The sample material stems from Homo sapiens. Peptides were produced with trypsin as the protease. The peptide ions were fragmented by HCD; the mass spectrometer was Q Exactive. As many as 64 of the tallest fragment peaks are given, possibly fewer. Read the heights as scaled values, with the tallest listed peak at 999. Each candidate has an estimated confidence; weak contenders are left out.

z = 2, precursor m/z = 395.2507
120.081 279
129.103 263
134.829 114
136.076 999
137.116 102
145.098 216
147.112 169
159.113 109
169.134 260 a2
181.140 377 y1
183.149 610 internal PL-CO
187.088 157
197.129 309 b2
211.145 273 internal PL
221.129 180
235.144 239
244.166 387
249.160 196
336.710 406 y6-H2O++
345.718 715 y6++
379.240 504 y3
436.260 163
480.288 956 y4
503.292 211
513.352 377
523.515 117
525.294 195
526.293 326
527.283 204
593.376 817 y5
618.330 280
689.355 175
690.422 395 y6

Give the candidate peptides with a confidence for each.
* VPLTPTR[Label:13C(6)] (secure, 99%)

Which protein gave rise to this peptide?
Tensin-3 (TNS3, Q68CZ2), residues 629 to 635.

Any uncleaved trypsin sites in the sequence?
The peptide contains none.

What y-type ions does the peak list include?
y1, y3, y4, y5 and y6.

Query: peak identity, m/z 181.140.
Ion: y1. m/z: 181.140. Corresponds to the last residue (R), charge 1+.